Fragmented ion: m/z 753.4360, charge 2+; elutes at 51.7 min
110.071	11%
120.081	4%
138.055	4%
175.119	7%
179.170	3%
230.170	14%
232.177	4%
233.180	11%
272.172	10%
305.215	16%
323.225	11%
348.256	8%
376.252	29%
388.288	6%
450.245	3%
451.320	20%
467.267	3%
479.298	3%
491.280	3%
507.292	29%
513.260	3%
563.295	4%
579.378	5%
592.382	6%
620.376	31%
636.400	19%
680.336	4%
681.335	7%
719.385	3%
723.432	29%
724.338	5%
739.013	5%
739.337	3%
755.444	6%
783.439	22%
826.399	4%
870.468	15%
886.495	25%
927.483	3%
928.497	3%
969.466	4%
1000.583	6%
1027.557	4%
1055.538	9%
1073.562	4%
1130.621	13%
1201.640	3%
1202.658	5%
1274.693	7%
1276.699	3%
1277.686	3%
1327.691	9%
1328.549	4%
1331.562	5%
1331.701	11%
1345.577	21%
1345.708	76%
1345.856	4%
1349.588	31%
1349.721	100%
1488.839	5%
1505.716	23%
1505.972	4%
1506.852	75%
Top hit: [TMTpro]-AMLYSGQK[TMTpro]
Estimated confidence: high
Modifications: a TMTpro tag on the N-terminus and a TMTpro tag on K8
Molecular formula: C55[13C]14H114N12[15N]4O18S
Calculated mass: 1504.8569 Da
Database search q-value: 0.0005
Source protein: V-type proton ATPase 116 kDa subunit a 1 (Atp6v0a1, P25286)
Taxon: Rattus norvegicus
Cleavage: one end was not made by the enzyme
Stretches of unproven order: none
Peaks accounted for:
110.071	11% none
120.081	4% none
138.055	4% none
175.119	7% none
179.170	3% none
230.170	14% none
232.177	4% none
233.180	11% none
272.172	10% none
305.215	16% tag ion
323.225	11% none
348.256	8% a1
376.252	29% b1
388.288	6% none
450.245	3% none
451.320	20% y1
467.267	3% none
479.298	3% a2
491.280	3% none
507.292	29% b2
513.260	3% none
563.295	4% none
579.378	5% y2
592.382	6% a3
620.376	31% b3
636.400	19% y3
680.336	4% none
681.335	7% none
719.385	3% none
723.432	29% y4
724.338	5% none
739.013	5% none
739.337	3% none
755.444	6% a4
783.439	22% b4
826.399	4% none
870.468	15% b5
886.495	25% y5
927.483	3% none
928.497	3% none
969.466	4% none
1000.583	6% none
1027.557	4% none
1055.538	9% none
1073.562	4% none
1130.621	13% y7
1201.640	3% none
1202.658	5% none
1274.693	7% none
1276.699	3% none
1277.686	3% none
1327.691	9% none
1328.549	4% none
1331.562	5% none
1331.701	11% none
1345.577	21% none
1345.708	76% none
1345.856	4% none
1349.588	31% none
1349.721	100% none
1488.839	5% none
1505.716	23% none
1505.972	4% none
1506.852	75% none

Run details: The sample was obtained from Rattus norvegicus. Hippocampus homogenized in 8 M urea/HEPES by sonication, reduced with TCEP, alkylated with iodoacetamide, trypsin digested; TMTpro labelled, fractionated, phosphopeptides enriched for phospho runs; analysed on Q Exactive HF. Recorded for this sample: material: hippocampus; time: aged (70 weeks old at start); tmt mix: ethanol gavage and water gavage rats; fraction: 5. Proteolysis: trypsin. Data were collected on Q Exactive HF.